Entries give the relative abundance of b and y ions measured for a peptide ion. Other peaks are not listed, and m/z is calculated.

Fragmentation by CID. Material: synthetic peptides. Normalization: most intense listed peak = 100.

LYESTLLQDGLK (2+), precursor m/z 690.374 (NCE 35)
(260.197 3%) "y2+"
(277.155 23%) "b2+"
(317.218 8%) "y3+"
(406.197 18%) "b3+"
(432.245 67%) "y4+"
(493.229 8%) "b4+"
(552.301 12%) "y10++"
(560.304 56%) "y5+"
(594.277 10%) "b5+"
(633.832 11%) "y11++"
(673.388 100%) "y6+"
(707.361 23%) "b6+"
(786.472 50%) "y7+"
(820.445 26%) "b7+"
(887.520 24%) "y8+"
(948.504 30%) "b8+"
(974.552 55%) "y9+"
(1063.531 4%) "b9+"
(1103.594 67%) "y10+"
(1120.552 6%) "b10+"
(1233.636 15%) "b11+"
(1266.658 2%) "y11+"

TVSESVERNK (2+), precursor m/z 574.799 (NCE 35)
(201.123 14%) "b2+"
(261.156 3%) "y2+"
(288.155 2%) "b3+"
(366.704 7%) "y6++"
(417.198 13%) "b4+"
(431.225 6%) "y7++"
(444.725 3%) "b8++"
(474.741 100%) "y8++"
(501.746 8%) "b9++"
(504.230 4%) "b5+"
(524.275 11%) "y9++"
(546.299 16%) "y4+"
(603.298 3%) "b6+"
(645.368 4%) "y5+"
(732.341 29%) "b7+"
(861.442 6%) "y7+"
(888.442 12%) "b8+"
(948.474 40%) "y8+"
(1002.485 6%) "b9+"

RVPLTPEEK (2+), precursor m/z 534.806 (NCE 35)
(256.177 9%) "b2+"
(276.155 28%) "y2+"
(397.232 1%) "b7++"
(405.198 2%) "y3+"
(407.221 3%) "y7++"
(456.755 2%) "y8++"
(461.753 2%) "b8++"
(466.314 19%) "b4+"
(502.251 55%) "y4+"
(567.361 73%) "b5+"
(603.298 9%) "y5+"
(664.414 1%) "b6+"
(793.457 100%) "b7+"
(813.435 17%) "y7+"
(912.504 6%) "y8+"
(922.499 53%) "b8+"

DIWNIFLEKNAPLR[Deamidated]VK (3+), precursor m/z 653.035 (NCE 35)
(229.118 5%) "b2+"
(307.205 4%) "y5++"
(342.724 1%) "y6++"
(415.198 2%) "b3+"
(463.793 3%) "y8++"
(528.314 3%) "y9++"
(529.241 1%) "b4+"
(580.311 2%) "b9++"
(584.856 3%) "y10++"
(613.403 25%) "y5+"
(637.332 12%) "b10++"
(642.325 7%) "b5+"
(672.851 25%) "b11++"
(684.440 4%) "y6+"
(714.932 3%) "y12++"
(771.954 14%) "y13++"
(789.393 2%) "b6+"
(798.483 6%) "y7+"
(856.462 14%) "b14++"
(864.993 100%) "y14++"
(926.578 3%) "y8+"
(1031.520 2%) "b8+"
(1344.695 1%) "b11+"

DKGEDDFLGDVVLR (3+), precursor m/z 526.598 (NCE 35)
(175.119 8%) "y1+"
(194.139 1%) "y3++"
(244.129 9%) "b2+"
(273.114 1%) "b5++"
(288.203 19%) "y2+"
(301.151 3%) "b3+"
(329.698 11%) "y6++"
(330.627 2%) "b6++"
(386.240 10%) "y7++"
(387.271 65%) "y3+"
(404.161 5%) "b7++"
(430.193 10%) "b4+"
(460.703 56%) "b8++"
(486.340 28%) "y4+"
(489.214 34%) "b9++"
(517.287 100%) "y9++"
(545.220 4%) "b5+"
(546.728 28%) "b10++"
(574.801 5%) "y10++"
(596.262 53%) "b11++"
(601.367 17%) "y5+"
(639.322 5%) "y11++"
(645.796 24%) "b12++"
(658.388 93%) "y6+"
(660.247 5%) "b6+"
(667.833 7%) "y12++"
(702.338 12%) "b13++"
(731.880 9%) "y13++"
(771.472 6%) "y7+"
(807.316 42%) "b7+"
(918.541 1%) "y8+"
(920.400 17%) "b8+"
(1092.448 7%) "b10+"

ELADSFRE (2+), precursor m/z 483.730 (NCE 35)
(148.060 11%) "y1+"
(243.134 12%) "b2+"
(304.162 64%) "y2+"
(314.171 7%) "b3+"
(327.148 2%) "y5++"
(362.667 25%) "y6++"
(410.203 5%) "b7++"
(419.209 5%) "y7++"
(429.198 5%) "b4+"
(451.230 53%) "y3+"
(516.230 2%) "b5+"
(538.262 100%) "y4+"
(653.289 64%) "y5+"
(663.298 1%) "b6+"
(724.326 46%) "y6+"
(819.400 7%) "b7+"
(837.410 4%) "y7+"

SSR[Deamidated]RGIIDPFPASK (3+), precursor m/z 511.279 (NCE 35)
(175.071 1%) "b2+"
(201.621 1%) "y4++"
(323.682 54%) "y6++"
(329.685 8%) "b6++"
(332.156 1%) "b3+"
(381.195 24%) "y7++"
(386.227 27%) "b7++"
(402.235 18%) "y4+"
(437.737 12%) "y8++"
(443.741 84%) "b8++"
(488.258 2%) "b4+"
(492.267 2%) "b9++"
(494.279 1%) "y9++"
(545.279 1%) "b5+"
(549.303 6%) "y5+"
(565.801 8%) "b10++"
(600.840 5%) "y11++"
(646.356 100%) "y6+"
(658.363 34%) "b6+"
(679.383 15%) "y12++"
(761.383 59%) "y7+"
(771.447 14%) "b7+"
(874.467 16%) "y8+"
(886.474 17%) "b8+"

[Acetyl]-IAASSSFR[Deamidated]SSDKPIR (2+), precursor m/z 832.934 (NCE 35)
(298.176 6%) "b3+"
(385.208 24%) "b4+"
(472.240 1%) "b5+"
(513.351 61%) "y4+"
(559.272 2%) "b6+"
(597.317 2%) "y10++"
(628.378 4%) "y5+"
(640.810 4%) "b12++"
(684.349 6%) "y12++"
(689.336 5%) "b13++"
(706.341 4%) "b7+"
(715.410 9%) "y6+"
(719.868 5%) "y13++"
(755.386 8%) "y14++"
(802.442 100%) "y7+"
(950.458 3%) "b9+"
(959.527 7%) "y8+"
(1106.595 6%) "y9+"
(1152.517 2%) "b11+"
(1193.627 5%) "y10+"
(1280.612 6%) "b12+"
(1367.691 5%) "y12+"
(1490.749 1%) "b14+"

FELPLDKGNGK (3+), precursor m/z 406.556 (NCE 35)
(252.150 1%) "y5++"
(277.118 22%) "b2+"
(366.206 1%) "y7++"
(375.199 2%) "y4+"
(390.202 2%) "b3+"
(414.732 16%) "y8++"
(471.274 100%) "y9++"
(503.294 1%) "y5+"
(535.796 18%) "y10++"
(536.277 7%) "b10++"
(618.321 2%) "y6+"
(731.405 1%) "y7+"
(828.457 1%) "y8+"

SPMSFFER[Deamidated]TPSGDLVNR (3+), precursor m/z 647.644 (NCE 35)
(289.162 6%) "y2+"
(337.185 2%) "y6++"
(388.230 16%) "y3+"
(403.165 4%) "b4+"
(429.227 100%) "y8++"
(479.751 20%) "y9++"
(492.218 8%) "b8++"
(501.314 9%) "y4+"
(542.742 86%) "b9++"
(550.233 12%) "b5+"
(558.294 4%) "y10++"
(591.268 5%) "b10++"
(616.341 14%) "y5+"
(622.815 13%) "y11++"
(634.784 5%) "b11++"
(673.363 17%) "y6+"
(696.349 7%) "y12++"
(697.301 14%) "b6+"
(720.809 6%) "b13++"
(760.395 15%) "y7+"
(769.884 6%) "y13++"
(777.351 12%) "b14++"
(813.400 5%) "y14++"
(826.344 13%) "b7+"
(857.448 79%) "y8+"
(878.920 12%) "y15++"
(883.906 3%) "b16++"
(927.446 5%) "y16++"
(958.495 6%) "y9+"
(983.429 15%) "b8+"
(1084.477 48%) "b9+"

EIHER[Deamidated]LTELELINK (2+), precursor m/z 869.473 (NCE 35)
(261.156 13%) "y2+"
(374.240 17%) "y3+"
(380.193 16%) "b3+"
(487.324 37%) "y4+"
(505.251 1%) "b8++"
(509.235 20%) "b4+"
(616.366 27%) "y5+"
(626.314 6%) "b10++"
(666.321 7%) "b5+"
(682.856 5%) "b11++"
(729.451 34%) "y6+"
(739.398 31%) "b12++"
(748.409 100%) "y12++"
(779.405 20%) "b6+"
(796.420 7%) "b13++"
(804.951 39%) "y13++"
(858.493 25%) "y7+"
(880.452 4%) "b7+"
(959.541 59%) "y8+"
(1009.495 15%) "b8+"
(1072.625 91%) "y9+"
(1122.579 19%) "b9+"
(1229.710 22%) "y10+"
(1251.622 25%) "b10+"
(1358.753 27%) "y11+"
(1364.706 23%) "b11+"
(1477.790 30%) "b12+"
(1591.833 5%) "b13+"

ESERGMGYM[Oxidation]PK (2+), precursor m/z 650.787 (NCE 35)
(244.166 48%) "y2+"
(391.201 8%) "y3+"
(478.228 23%) "y8++"
(502.226 12%) "b4+"
(529.208 5%) "b9++"
(542.749 5%) "y9++"
(554.264 19%) "y4+"
(559.247 2%) "b5+"
(577.734 4%) "b10++"
(586.265 51%) "y10++"
(611.286 14%) "y5+"
(690.288 4%) "b6+"
(742.326 3%) "y6+"
(747.309 4%) "b7+"
(799.348 14%) "y7+"
(910.372 21%) "b8+"
(1057.408 100%) "b9+"
(1154.460 3%) "b10+"

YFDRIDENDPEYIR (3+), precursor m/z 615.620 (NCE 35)
(288.203 5%) "y2+"
(311.139 8%) "b2+"
(339.184 77%) "y5++"
(396.698 8%) "y6++"
(405.693 5%) "b6++"
(426.166 2%) "b3+"
(451.266 16%) "y3+"
(453.719 4%) "y7++"
(470.214 6%) "b7++"
(518.241 6%) "y8++"
(527.235 13%) "b8++"
(575.754 25%) "y9++"
(580.309 14%) "y4+"
(582.267 3%) "b4+"
(584.749 74%) "b9++"
(632.296 1%) "y10++"
(633.275 1%) "b10++"
(677.362 100%) "y5+"
(695.351 6%) "b5+"
(697.797 2%) "b11++"
(710.347 3%) "y11++"
(767.860 49%) "y12++"
(779.328 5%) "b12++"
(792.389 13%) "y6+"
(810.378 6%) "b6+"
(835.870 3%) "b13++"
(841.394 8%) "y13++"
(906.432 5%) "y7+"
(939.421 5%) "b7+"
(1035.474 1%) "y8+"
(1053.464 4%) "b8+"
(1150.501 3%) "y9+"
(1168.491 22%) "b9+"